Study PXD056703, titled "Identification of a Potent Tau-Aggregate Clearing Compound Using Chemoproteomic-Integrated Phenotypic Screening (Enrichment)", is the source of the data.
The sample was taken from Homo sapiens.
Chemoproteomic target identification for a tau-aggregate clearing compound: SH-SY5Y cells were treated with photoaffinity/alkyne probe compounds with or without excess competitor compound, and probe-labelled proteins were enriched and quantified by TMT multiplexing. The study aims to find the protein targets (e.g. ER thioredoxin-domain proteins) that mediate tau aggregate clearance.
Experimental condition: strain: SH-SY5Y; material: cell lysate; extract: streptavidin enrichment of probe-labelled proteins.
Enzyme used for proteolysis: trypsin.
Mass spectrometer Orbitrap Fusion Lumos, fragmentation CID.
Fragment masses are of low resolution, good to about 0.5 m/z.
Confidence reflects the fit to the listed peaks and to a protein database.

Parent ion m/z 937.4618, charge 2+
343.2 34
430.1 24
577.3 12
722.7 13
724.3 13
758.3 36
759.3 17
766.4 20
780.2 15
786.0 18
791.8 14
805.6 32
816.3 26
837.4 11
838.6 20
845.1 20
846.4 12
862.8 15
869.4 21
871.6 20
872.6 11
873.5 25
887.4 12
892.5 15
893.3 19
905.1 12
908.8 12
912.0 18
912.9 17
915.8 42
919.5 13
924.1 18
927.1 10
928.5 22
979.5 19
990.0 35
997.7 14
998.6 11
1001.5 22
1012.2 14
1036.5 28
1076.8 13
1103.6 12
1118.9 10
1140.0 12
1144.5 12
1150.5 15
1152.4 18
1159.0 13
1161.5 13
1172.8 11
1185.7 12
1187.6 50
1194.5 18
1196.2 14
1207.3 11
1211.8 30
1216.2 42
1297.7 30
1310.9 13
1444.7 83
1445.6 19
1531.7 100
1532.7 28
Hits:
- (tmt)-ATENDIYNFFSPLN: high, 90%
Molecular formula: C83[13C]4H125N18[15N]O27; Monoisotopic mass: 1872.9097 Da; Backbone bonds with an ion: 6 of 13; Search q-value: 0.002; Observed mass: 1872.909 Da; Specificity: one end was not made by the enzyme; Order not shown by the fragments: A1-I6, P12-N14
Marked peaks: y3 at 343.2, y4 at 430.1, y5 at 577.3, y6 at 724.3, y8 at 1001.5, b6 at 873.5, b7 at 1036.5, b8 at 1150.5, b9 at 1297.7, b10 at 1444.7, b11 at 1531.7, precursor-H2O++ at 928.5, b10 M+1 at 1445.6, b11 M+1 at 1532.7